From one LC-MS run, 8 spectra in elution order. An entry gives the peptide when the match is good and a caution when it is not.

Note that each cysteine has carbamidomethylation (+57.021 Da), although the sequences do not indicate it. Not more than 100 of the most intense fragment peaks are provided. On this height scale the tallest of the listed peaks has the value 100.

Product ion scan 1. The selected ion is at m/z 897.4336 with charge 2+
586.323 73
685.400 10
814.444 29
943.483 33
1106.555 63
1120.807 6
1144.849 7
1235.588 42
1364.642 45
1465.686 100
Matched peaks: no ion series assigned
First choice: none found

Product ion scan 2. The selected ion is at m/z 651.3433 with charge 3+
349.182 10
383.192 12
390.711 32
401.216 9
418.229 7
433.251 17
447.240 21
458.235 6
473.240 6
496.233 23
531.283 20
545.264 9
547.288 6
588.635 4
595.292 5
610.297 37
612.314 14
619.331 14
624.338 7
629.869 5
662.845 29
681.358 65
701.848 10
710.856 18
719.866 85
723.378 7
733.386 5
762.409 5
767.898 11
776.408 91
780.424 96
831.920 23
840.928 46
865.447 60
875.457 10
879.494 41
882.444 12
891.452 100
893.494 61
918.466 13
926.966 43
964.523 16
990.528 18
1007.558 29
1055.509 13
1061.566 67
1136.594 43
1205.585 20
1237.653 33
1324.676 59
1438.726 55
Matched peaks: 496.233 -> y4; 624.338 -> y5 +K; 681.358 -> y6 +G; 780.424 -> y7 +V; 390.711 -> y7^2; 879.494 -> y8 +V; 1007.558 -> y9 +Q; 1136.594 -> y10 +E; 1237.653 -> y11 +T; 619.331 -> y11^2; 1324.676 -> y12 +S; 662.845 -> y12^2; 1438.726 -> y13 +N; 719.866 -> y13^2; 776.408 -> y14^2 +I; 840.928 -> y15^2 +E; 891.452 -> y16^2 +T; 926.966 -> y17^2 +A; 762.409 -> y7-H2O; 990.528 -> y9-NH3; 710.856 -> y13-H2O^2; 767.898 -> y14-NH3^2; 831.920 -> y15-H2O^2; 882.444 -> y16-H2O^2; 918.466 -> y17-NH3^2; 383.192 -> b4-H2O; 1055.509 -> b10-H2O
First choice: VATEINSTEQVVGKFDSK [fairly high, 90%]
Precursor mass error: +9.3 ppm; Intensity explained: 70%

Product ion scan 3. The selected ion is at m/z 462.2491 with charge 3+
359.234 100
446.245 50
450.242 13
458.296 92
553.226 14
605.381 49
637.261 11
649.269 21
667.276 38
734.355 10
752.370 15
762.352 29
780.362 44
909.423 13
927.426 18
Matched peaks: 359.234 -> y3 +LAR; 605.381 -> y5 +FV; 553.226 -> b5; 667.276 -> b7 +GG; 780.362 -> b8 +L; 927.426 -> b9 +F; 649.269 -> b7-H2O; 762.352 -> b8-H2O; 909.423 -> b9-H2O
First choice: ISRGDGGLFVLAR, carrying an aluminium ion in place of three protons (+23.958 Da) at an undetermined site [low, 40%]; something else [low, 60%]

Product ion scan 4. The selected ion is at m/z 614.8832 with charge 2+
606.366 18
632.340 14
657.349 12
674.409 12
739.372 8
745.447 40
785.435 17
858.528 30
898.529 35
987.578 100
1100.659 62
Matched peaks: 674.409 -> y6; 745.447 -> y7 +A; 858.528 -> y8 +L; 987.578 -> y9 +E; 1100.659 -> y10 +L; 785.435 -> b7; 898.529 -> b8 +L; 606.366 -> prec-NH3^2
First choice: KLELATELLAK [high, 99%]
Precursor mass error: +6.5 ppm; Intensity explained: 90%; Source protein: Phosphoglycerate kinase 1, chloroplastic (PGK1, Q9LD57); Position in protein: 322-332

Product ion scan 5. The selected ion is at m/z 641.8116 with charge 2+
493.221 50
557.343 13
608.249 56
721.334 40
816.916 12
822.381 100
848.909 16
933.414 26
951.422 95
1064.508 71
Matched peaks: 493.221 -> y4; 608.249 -> y5 +D; 721.334 -> y6 +L; 822.381 -> y7 +T; 951.422 -> y8 +E; 1064.508 -> y9 +L; 933.414 -> y8-H2O
First choice: AFLETLDGSCR[+14.0157] [fairly high, 85%]; something else [very low, 15%]
Precursor mass error: +4.9 ppm; Intensity explained: 91%

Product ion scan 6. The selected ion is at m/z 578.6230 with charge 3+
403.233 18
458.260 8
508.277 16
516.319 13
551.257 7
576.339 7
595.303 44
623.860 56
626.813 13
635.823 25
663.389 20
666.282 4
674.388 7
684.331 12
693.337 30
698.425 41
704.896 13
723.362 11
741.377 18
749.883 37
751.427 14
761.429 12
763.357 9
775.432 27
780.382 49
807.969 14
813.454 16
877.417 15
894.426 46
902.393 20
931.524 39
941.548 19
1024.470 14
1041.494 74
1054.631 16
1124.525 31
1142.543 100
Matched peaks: 595.303 -> y4; 723.362 -> y5 +Q; 780.382 -> y6 +G; 894.426 -> y7 +N; 1041.494 -> y8 +F; 1142.543 -> y9 +T; 635.823 -> y10^2 +K; 693.337 -> y11^2 +D; 749.883 -> y12^2 +I; 763.357 -> y6-NH3; 1024.470 -> y8-NH3; 1124.525 -> y9-H2O; 626.813 -> y10-H2O^2; 684.331 -> y11-H2O^2; 458.260 -> internal IDKT
First choice: AYIDKTFNGQSWFR as its M+1 isotope [high, 99%]
Intensity explained: 55%

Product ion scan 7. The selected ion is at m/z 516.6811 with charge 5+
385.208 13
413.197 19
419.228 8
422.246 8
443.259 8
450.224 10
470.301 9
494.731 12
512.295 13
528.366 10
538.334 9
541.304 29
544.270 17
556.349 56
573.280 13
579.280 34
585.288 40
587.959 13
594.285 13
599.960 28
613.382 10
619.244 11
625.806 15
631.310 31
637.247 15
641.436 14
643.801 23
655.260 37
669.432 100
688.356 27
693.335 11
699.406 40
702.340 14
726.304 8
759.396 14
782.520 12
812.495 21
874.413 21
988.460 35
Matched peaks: 419.228 -> y4; 655.260 -> y6 +PD[+23.9581]; 726.304 -> y7 +A; 643.801 -> y12^2; 693.335 -> y13^2 +V; 599.960 -> y17^3; 443.259 -> b5; 556.349 -> b6 +L; 669.432 -> b7 +L; 782.520 -> b8 +L; 637.247 -> y6-H2O; 538.334 -> b6-H2O; 641.436 -> a7; 385.208 -> internal VVAD
First choice: AKGVSLLLPTDVVVADKFAPDANSK, carrying an aluminium ion in place of three protons (+23.958 Da) at an undetermined site [low, 40%]; something else [low, 60%]

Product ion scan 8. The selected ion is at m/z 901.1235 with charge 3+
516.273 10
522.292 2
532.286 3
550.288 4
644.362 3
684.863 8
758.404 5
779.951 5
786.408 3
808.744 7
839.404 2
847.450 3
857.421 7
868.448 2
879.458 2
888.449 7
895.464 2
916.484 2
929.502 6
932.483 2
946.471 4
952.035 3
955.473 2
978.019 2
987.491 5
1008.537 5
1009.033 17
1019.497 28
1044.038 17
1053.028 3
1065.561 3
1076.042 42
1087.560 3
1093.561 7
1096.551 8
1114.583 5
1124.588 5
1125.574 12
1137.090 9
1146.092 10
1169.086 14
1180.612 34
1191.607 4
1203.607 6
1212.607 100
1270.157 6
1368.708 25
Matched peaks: 516.273 -> y5; 644.362 -> y6 +K; 888.449 -> y15^2; 1019.497 -> y17^2 +FD; 1076.042 -> y18^2 +L; 1125.574 -> y19^2 +V; 1169.086 -> y20^2 +S; 1212.607 -> y21^2 +S; 808.744 -> y21^3; 550.288 -> b5; 955.473 -> b16^2; 1044.038 -> y18-CH4SO^2; 1137.090 -> y20-CH4SO^2; 1180.612 -> y21-CH4SO^2; 1203.607 -> y21-H2O^2; 532.286 -> b5-H2O; 946.471 -> b16-H2O^2; 522.292 -> a5; 879.458 -> prec-CH4SO^3
First choice: YLSSVLFDELRKEAEEM[+15.9949]KPVSVD as its M+1 isotope [fairly high, 90%]
Intensity explained: 66%

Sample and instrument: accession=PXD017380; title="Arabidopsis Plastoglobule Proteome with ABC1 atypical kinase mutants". Sample organism: Arabidopsis thaliana. Digestion enzyme: trypsin. The instrument in this experiment was Q Exactive.